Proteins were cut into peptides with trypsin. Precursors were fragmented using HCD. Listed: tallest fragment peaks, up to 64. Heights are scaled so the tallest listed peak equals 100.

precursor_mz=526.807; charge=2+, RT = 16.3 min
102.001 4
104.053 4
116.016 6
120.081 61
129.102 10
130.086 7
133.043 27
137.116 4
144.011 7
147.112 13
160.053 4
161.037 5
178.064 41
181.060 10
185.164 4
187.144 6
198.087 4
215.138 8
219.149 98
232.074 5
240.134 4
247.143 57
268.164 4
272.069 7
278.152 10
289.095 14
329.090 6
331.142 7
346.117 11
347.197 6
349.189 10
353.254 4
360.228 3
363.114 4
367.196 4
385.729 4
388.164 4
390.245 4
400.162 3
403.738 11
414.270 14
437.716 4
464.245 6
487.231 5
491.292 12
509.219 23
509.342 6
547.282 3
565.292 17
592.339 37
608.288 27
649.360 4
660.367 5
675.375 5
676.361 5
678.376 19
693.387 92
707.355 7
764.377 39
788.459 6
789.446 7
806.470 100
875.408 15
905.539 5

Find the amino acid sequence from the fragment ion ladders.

The precursor ion at m/z 526.807 carries charge 2+, so its neutral mass is 1051.599 Da.

y series from the C-terminal end, starting value H2O + H+ (19.018):
y1 147.112: +128.094 = K
y3 390.245: +243.133 = a gap consistent with D + K, or R + S
y4 491.292: +101.047 = T
y5 592.339: +101.047 = T
y6 693.387: +101.048 = T
y7 806.470: +113.083 = L/I
y8 905.539: +99.069 = V
Last y ion to MH+: 147.07 = F

Take a proton (1.007) as the start and read the b series from the N-terminus:
b2 247.143: +246.136 = a gap consistent with F + V
b3 360.228: +113.085 = L/I

Reading, N- to C-terminus: FVLTTT{243.133}K (unresolved stretches are given as masses). Leu and Ile weigh the same, so both are written L.

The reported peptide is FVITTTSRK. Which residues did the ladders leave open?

243.133 Da is SR, whose residues add up to 243.133.
The whole peptide comes to 1051.603 Da, against 1051.599 measured.

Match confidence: very high
Ions assigned:
| m/z | ion |
|---|---|
| 120.081 | immonium F |
| 129.102 | y1-H2O |
| 130.086 | y1-NH3 |
| 147.112 | y1 |
| 187.144 | internal IT-CO |
| 215.138 | internal IT |
| 219.149 | a2 |
| 247.143 | b2 |
| 347.197 | y6 2+ |
| 360.228 | b3 |
| 390.245 | y3 |
| 403.738 | y7 2+ |
| 491.292 | y4 |
| 592.339 | y5 |
| 675.375 | y6-H2O |
| 676.361 | y6-NH3 |
| 693.387 | y6 |
| 788.459 | y7-H2O |
| 789.446 | y7-NH3 |
| 806.470 | y7 |
| 905.539 | y8 |